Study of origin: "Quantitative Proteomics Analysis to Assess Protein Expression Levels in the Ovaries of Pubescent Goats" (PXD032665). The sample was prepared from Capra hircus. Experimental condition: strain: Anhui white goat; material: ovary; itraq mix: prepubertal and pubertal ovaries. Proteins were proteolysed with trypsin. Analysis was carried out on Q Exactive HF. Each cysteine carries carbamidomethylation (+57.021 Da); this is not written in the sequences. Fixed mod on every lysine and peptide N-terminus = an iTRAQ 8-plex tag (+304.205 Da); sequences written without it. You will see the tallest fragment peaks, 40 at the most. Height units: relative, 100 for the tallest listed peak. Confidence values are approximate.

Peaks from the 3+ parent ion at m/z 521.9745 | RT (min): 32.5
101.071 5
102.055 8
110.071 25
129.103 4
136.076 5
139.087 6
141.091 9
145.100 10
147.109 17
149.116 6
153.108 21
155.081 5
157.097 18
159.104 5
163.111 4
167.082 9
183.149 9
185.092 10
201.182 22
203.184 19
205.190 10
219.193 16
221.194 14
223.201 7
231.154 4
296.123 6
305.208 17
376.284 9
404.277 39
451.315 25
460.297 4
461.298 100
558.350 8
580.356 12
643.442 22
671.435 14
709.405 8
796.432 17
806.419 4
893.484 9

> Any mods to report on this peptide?
No, none to report.

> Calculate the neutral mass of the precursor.
M = (m/z − 1.00728) × 3 = 1562.902 Da.

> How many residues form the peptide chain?
It contains 9 residues.

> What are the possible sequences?
#1 VGPIPSEEK (confidence 0.99)

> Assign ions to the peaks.
imm E	102.055
internal GP	155.081
internal PS-CO	157.097
internal PS-H2O	167.082
internal PS	185.092
cleaved tag	305.208
a1	376.284
b1	404.277
y1	451.315
b2	461.298
b3	558.350
y2	580.356
a4	643.442
b4	671.435
y3	709.405
y4	796.432
y5	893.484